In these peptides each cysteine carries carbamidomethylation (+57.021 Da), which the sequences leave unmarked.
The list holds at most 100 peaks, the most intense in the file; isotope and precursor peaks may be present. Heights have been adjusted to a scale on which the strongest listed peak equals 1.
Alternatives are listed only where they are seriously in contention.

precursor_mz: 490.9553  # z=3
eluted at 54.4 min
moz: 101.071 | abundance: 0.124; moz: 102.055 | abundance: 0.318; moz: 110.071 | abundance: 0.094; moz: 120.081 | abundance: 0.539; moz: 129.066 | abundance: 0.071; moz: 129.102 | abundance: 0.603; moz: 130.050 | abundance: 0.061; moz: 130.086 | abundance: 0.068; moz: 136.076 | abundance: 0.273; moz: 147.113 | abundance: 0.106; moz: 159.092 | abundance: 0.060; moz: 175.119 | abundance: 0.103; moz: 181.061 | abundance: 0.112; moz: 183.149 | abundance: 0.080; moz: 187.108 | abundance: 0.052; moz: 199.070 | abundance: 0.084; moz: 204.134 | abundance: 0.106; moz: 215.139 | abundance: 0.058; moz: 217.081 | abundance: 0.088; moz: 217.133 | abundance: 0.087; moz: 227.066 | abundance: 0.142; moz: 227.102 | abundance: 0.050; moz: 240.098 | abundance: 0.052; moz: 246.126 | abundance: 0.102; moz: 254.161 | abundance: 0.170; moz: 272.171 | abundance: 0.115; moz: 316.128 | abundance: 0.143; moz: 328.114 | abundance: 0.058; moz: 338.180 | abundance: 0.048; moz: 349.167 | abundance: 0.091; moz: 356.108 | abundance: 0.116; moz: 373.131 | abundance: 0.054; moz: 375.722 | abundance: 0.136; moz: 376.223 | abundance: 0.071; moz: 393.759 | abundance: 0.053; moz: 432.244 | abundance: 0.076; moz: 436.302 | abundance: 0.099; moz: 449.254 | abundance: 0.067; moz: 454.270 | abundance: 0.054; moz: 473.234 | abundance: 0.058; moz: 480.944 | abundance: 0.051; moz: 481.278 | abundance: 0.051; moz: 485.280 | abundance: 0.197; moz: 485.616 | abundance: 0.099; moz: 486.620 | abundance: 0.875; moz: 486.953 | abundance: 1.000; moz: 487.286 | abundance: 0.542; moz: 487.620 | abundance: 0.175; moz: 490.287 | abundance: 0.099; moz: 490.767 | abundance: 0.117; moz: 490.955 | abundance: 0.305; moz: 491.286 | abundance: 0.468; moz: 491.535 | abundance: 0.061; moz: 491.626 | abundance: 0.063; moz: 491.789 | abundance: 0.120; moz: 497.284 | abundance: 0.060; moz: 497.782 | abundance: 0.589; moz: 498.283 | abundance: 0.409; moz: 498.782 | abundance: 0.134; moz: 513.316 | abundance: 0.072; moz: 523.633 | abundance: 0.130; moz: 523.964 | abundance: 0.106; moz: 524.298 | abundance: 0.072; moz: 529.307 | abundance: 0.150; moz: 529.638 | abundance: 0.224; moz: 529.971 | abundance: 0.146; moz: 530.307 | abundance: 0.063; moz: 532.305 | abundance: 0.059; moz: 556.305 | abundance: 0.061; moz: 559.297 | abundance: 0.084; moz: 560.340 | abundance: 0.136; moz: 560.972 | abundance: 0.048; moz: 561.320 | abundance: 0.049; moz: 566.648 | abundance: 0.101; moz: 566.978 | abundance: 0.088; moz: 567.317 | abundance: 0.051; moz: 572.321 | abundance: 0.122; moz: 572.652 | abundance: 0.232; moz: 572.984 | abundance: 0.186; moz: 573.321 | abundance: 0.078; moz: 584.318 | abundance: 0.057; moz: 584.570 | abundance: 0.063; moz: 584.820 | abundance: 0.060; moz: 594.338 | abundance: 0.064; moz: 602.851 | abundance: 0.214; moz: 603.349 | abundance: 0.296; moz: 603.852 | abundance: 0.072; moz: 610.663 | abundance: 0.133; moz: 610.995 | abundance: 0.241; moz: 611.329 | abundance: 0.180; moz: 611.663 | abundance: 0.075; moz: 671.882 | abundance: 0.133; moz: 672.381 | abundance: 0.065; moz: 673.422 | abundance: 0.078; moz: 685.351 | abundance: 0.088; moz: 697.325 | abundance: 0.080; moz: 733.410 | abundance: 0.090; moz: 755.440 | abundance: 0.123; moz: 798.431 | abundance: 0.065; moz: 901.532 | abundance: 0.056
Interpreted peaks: y1 = 147.113, y2 = 204.134, y4 = 432.244, y5 = 560.340, y6 = 673.422, y7++ = 393.759, y8 = 901.532, y12++ = 671.882, b6 = 685.351, b7 = 798.431, y1-H2O = 129.102, y1-NH3 = 130.086, y2-NH3 = 187.108, b2-NH3 = 227.102, parent-NH3+++ = 485.280, parent+++ = 490.955, imm E = 102.055, parent-NH3+++ 13C = 485.616, parent+++ 13C = 491.286, y12++ 13C = 672.381
Call: KDVNLDLIKVEGK - 90%
Chemical formula: C65H115N17O21 | Calculated monoisotopic mass: 1469.8453 Da | Error: -0.9 ppm | Matched intensity: 21% | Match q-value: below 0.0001 | Precursor neutral mass: 1469.844 Da | Order not fixed by the main ion series: D2-L5, V10-E11

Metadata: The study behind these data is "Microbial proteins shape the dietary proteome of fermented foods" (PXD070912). Sample conditions: material: tempeh; extract: SDS lysate, S-Trap tryptic peptides. Protease used: trypsin. Setup: Orbitrap Exploris 480, HCD.